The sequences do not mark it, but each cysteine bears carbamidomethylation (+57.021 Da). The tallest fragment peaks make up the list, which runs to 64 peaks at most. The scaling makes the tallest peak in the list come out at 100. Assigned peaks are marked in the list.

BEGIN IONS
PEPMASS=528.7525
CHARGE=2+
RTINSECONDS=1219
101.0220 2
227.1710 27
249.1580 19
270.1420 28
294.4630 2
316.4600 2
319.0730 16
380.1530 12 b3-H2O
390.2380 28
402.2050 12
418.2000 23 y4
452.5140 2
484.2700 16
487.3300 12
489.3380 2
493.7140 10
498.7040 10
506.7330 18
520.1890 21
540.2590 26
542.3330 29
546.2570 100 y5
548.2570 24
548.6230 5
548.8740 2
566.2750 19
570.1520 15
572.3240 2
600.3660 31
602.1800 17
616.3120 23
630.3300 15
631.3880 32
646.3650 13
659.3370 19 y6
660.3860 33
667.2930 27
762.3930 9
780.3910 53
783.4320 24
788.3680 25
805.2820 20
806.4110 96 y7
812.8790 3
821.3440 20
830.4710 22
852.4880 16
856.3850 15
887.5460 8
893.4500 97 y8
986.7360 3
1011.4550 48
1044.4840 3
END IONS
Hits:
1. YSFIQADGR, 99%
Modifications: none | Matched intensity: 30% | From protein: GH64 domain-containing protein (PDIGIT_LOCUS14273, A0A9W4UTX1) | Residues: 85-93 | Species: Periconia digitata | Measured neutral mass: 1055.490 Da | Order not fixed by the main ion series: A6-R9

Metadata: The biological source of the sample is Periconia digitata. Recorded for this sample: strain: Y3 (CNCM I-4278); material: mycelium. enzyme=trypsin. Run on timsTOF Pro.